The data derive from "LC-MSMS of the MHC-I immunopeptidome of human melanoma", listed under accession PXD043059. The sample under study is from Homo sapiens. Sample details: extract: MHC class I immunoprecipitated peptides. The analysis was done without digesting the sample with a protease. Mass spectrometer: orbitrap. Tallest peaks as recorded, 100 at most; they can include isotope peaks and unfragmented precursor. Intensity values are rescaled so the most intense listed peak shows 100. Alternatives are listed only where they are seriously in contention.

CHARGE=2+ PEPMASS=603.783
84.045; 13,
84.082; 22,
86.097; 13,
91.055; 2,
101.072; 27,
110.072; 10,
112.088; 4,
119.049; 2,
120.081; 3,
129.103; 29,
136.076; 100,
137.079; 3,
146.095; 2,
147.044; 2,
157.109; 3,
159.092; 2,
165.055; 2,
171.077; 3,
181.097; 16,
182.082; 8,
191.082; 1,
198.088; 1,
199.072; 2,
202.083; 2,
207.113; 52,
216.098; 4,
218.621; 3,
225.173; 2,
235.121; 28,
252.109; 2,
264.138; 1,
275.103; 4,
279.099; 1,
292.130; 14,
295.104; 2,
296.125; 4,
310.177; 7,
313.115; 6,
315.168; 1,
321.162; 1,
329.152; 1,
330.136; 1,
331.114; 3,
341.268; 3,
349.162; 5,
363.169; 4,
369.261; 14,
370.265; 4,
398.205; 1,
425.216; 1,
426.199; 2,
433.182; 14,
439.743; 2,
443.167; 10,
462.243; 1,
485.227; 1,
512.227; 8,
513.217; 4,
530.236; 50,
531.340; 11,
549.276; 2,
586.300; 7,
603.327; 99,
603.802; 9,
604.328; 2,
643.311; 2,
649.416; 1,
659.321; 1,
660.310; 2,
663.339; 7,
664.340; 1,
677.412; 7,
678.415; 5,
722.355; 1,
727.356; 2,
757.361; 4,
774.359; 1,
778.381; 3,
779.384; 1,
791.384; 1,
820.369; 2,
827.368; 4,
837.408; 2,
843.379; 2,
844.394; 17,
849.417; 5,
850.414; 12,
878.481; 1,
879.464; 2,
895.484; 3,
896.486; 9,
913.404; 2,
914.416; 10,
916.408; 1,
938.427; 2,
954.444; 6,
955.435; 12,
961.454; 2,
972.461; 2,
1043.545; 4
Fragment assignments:
| m/z | ion |
|---|---|
| 182.08 | y1+ |
| 296.13 | y2+ |
| 433.18 | y3+ |
| 530.24 | y4+ |
| 643.31 | y5+ |
| 757.36 | y6+ |
| 844.39 | y7+ |
| 972.46 | y8+ |
| 363.17 | b3+ |
| 279.10 | y2-NH3+ |
| 512.23 | y4-H2O+ |
| 513.22 | y4-NH3+ |
| 827.37 | y7-NH3+ |
| 954.44 | y8-H2O+ |
| 955.44 | y8-NH3+ |
| 659.32 | b6-H2O+ |
| 660.31 | b6-NH3+ |
| 207.11 | a2+ |
| 198.09 | int. QS-H2O |
| 202.08 | int. SN |
| 216.10 | int. QS |
| 235.12 | int. PH |
| 252.11 | int. HN |
| 292.13 | int. YQ |
| 315.17 | int. SNL |
| 349.16 | int. PHN |
| 462.24 | int. NLPH |
| 84.05 | immonium Q-NH3 |
| 86.10 | immonium L/I |
| 101.07 | immonium Q |
| 110.07 | immonium H |
| 136.08 | immonium Y |
| 137.08 | immonium Y 13C |
Peptide call: AYQSNLPHNY [0.99]
Chemical formula: C54H75N15O17
Share of listed intensity explained: 52%
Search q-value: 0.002
Protein: Nonsense-mediated mRNA decay factor SMG8 (SMG8, Q8ND04)
Protein positions: 510-519